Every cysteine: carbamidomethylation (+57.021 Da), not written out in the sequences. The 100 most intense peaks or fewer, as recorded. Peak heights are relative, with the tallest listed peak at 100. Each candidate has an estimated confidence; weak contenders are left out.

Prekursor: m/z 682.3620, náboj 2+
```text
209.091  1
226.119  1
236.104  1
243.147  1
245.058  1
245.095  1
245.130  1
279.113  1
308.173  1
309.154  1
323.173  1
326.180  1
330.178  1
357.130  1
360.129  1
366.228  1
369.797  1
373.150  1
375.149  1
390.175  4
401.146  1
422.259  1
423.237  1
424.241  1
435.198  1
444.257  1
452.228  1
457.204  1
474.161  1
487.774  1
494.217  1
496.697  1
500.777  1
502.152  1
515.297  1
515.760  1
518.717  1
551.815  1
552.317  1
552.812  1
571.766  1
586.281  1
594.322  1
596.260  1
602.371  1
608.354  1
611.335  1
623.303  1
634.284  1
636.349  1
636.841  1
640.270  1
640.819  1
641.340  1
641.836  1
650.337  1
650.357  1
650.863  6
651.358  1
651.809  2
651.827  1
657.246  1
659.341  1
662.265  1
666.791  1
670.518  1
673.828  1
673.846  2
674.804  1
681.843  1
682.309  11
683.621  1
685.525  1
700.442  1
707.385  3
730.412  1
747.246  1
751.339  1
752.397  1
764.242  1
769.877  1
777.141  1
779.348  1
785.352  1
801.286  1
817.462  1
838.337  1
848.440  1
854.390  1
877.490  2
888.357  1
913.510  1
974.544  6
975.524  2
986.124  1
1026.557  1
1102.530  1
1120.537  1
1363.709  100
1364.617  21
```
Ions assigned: 974.544 = y9 | 707.385 = y6 | 877.490 = y8 | 673.846 = p-NH3++ | 373.150 = b3-NH3 | 636.349 = y5 | 452.228 = y3 | 245.058 = b2-NH3 | 423.237 = b4-CH4SO | 487.774 = y9++ | 326.180 = b3-CH4SO | 435.198 = y3-NH3
Proposed peptide: M(ox)NKPGLAALNYR
Certainty: 90%
Mods: oxidation on M1
Mass error: +1.2 ppm
Matched intensity: 9%
Protein match: TPR repeat-containing protein (Amuc_1776, B2UMN8)
Protein positions: 628-639
Observed mass: 1362.709 Da
Stretches of unproven order: M1-K3, G5-L6, A8-L9, N10-R12

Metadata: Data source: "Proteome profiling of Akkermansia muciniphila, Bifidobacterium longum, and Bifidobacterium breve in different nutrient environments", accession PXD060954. Source species: Akkermansia muciniphila ATCC BAA-835. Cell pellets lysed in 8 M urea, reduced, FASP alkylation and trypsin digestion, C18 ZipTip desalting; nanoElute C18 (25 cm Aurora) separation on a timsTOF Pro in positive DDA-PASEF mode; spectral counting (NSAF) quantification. Recorded for this sample: strain: ATCC BAA-835; treatment: monoculture; medium: BHI base medium; material: cell pellet; time: 24 h. Protease for the digest: trypsin. Spectra from timsTOF Pro.